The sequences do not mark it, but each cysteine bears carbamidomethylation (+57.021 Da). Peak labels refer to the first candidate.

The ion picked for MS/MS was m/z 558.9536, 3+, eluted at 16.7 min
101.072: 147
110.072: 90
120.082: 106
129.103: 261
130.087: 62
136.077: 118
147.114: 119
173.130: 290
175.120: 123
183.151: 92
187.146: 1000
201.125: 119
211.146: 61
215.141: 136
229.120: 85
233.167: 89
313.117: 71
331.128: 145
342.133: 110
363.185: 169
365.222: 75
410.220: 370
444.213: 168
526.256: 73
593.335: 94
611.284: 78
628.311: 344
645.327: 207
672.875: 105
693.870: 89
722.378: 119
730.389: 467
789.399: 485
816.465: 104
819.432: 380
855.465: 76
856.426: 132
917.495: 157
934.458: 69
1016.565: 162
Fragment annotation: 101.072 (Q immonium) | 120.082 (F immonium) | 129.103 (y1-H2O) | 130.087 (y1-NH3) | 147.114 (y1) | 342.133 (internal-DPE) | 365.222 (y3) | 410.220 (y7 2+) | 526.256 (internal-PEDIA) | 593.335 (y5) | 611.284 (b5-NH3) | 628.311 (b5) | 722.378 (y6) | 819.432 (y7) | 856.426 (b7) | 934.458 (y8)
Rank 1: KQQQDLDPEDIAFK (0.99)
Mass error: +7.7 ppm; Explained intensity: 36%; Cleavages seen: 7 of 13; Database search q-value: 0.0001; Neutral mass: 1673.839 Da; Order not shown by the fragments: K1-D5, D10-I11, A12-F13

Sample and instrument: This sample is of Saccharomyces cerevisiae origin. Sample conditions: method: nano C18 LC, Orbitrap Fusion DDA, label-free. Proteolysis was carried out with trypsin. Precursors were fragmented using HCD.